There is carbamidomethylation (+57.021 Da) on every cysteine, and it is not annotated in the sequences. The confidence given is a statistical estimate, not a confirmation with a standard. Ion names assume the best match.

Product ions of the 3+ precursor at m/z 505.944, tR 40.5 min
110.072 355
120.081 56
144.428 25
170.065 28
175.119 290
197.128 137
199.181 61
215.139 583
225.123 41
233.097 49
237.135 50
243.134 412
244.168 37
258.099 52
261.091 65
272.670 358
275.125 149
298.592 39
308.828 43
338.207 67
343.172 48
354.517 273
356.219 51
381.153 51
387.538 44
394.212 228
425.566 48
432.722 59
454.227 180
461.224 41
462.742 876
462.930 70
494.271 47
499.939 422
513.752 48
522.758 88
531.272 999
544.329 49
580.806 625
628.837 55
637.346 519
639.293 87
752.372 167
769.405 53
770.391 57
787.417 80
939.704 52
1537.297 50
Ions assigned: H immonium at 110.07, y1 at 175.12, a2 at 215.14, b2-H2O at 225.12, int. VH at 237.14, b2 at 243.13, y4++ at 272.67, int. HH at 275.13, b3-H2O at 338.21, b3 at 356.22, int. HGAD at 381.15, y10+++ at 387.54, y7++ at 394.21, y8-NH3++ at 454.23, y8++ at 462.74, y12+++ at 462.93, precursor-H2O+++ at 499.94, y9-NH3++ at 522.76, y9++ at 531.27, y4 at 544.33, y10++ at 580.81, y11-NH3++ at 628.84, y11++ at 637.35, y7-H2O at 769.41, y7-NH3 at 770.39, y7 at 787.42
Possible peptides:
1) ELLVHHGADVNRR (prob. 0.99)
PTMs: none; Elemental formula: C64H106N24O19; Calculated mass: 1514.8066 Da; Cleavages seen: 8 of 12; Species: Homo sapiens

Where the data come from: Species of origin: Homo sapiens. Peptide fragmentation: HCD.